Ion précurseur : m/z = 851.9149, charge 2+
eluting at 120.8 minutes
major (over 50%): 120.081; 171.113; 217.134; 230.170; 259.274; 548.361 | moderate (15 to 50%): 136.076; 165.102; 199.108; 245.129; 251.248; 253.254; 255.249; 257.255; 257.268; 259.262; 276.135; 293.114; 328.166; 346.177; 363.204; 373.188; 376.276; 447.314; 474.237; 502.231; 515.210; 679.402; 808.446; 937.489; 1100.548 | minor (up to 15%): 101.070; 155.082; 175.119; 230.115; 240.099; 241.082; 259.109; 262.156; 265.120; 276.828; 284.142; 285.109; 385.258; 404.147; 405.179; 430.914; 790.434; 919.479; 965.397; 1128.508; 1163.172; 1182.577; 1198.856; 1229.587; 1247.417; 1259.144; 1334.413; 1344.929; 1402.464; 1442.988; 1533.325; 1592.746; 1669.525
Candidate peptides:
1) TPFQEYEEMTAK(tmt): almost certain
Mods: a TMT 6/10/11-plex tag on K12; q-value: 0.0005; Source protein: VWFD domain-containing protein (MGAL_10B092382A, A0A8B6HNF8); Location: 199-210; Species: Mytilus galloprovincialis; Measured neutral mass: 1701.815 Da; Residues the ladder does not order: T1-P2
Marked peaks: 376.276 [y1], 447.314 [y2], 548.361 [y3], 679.402 [y4], 808.446 [y5], 937.489 [y6], 1100.548 [y7], 1229.587 [y8], 199.108 [b2], 346.177 [b3], 474.237 [b4], 790.434 [y5-H2O], 919.479 [y6-H2O], 328.166 [b3-H2O], 171.113 [a2], 217.134 [int. PF-CO], 245.129 [int. PF], 265.120 [int. EY-CO], 276.135 [int. FQ], 293.114 [int. EY], 373.188 [int. PFQ], 405.179 [int. FQE], 502.231 [int. PFQE], 101.070 [immonium Q], 120.081 [immonium F], 136.076 [immonium Y], 230.170 [whole tag]

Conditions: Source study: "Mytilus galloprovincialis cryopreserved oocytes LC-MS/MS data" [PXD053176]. organism=Mytilus galloprovincialis. Conditions of this sample: material: oocytes; multiplexed conditions: seawater control, DMSO 1.5 M, ethylene glycol 1.5 M, each cryoprotectant with flash freezing or monitored slow freezing; fraction: 2. Digestion protease: trypsin. Data acquired on LTQ Orbitrap Elite.